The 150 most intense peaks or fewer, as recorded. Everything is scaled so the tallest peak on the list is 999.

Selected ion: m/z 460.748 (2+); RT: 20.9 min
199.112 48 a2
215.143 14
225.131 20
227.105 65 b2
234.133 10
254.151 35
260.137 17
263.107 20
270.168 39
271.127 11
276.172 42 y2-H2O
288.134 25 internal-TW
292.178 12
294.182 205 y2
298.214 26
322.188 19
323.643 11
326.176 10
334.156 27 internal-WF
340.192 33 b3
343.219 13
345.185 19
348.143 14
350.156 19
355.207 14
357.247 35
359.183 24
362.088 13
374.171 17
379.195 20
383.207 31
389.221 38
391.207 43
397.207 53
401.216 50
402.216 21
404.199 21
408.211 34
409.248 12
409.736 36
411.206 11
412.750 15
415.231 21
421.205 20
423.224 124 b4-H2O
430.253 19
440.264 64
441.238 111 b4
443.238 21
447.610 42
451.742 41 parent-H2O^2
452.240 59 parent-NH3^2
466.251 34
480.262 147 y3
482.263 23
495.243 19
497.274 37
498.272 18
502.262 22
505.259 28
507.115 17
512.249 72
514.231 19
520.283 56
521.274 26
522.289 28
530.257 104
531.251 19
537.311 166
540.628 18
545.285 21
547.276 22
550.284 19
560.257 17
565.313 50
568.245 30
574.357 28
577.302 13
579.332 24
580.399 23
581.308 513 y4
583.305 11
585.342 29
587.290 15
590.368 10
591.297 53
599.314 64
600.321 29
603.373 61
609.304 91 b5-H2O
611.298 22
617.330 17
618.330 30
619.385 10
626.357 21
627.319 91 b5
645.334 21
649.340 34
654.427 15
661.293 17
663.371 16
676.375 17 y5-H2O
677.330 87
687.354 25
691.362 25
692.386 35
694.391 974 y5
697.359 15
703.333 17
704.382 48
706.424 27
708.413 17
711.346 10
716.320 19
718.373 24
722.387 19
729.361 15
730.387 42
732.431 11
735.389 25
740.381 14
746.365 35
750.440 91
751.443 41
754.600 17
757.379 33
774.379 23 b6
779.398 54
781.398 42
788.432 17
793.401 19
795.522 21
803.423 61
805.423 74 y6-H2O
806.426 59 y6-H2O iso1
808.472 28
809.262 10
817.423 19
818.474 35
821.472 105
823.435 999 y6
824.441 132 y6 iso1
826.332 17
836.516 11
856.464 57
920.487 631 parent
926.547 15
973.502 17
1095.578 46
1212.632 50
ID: PEITWFK
Assignment confidence: 0.99
Theoretical neutral mass: 919.4804 Da
Bond coverage: 6 of 6
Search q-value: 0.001
Termini: one end was not made by the enzyme
Order not shown by the fragments: none

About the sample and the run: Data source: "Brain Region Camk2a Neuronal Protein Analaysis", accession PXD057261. Source species: Mus musculus. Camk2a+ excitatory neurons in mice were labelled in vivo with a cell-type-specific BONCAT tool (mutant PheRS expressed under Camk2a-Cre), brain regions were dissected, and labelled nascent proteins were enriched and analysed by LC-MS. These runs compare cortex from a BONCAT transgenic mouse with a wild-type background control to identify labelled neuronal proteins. Recorded for this sample: extract: BONCAT-labelled protein enrichment (DBCO beads). Proteins were digested with trypsin. Spectra from timsTOF Pro.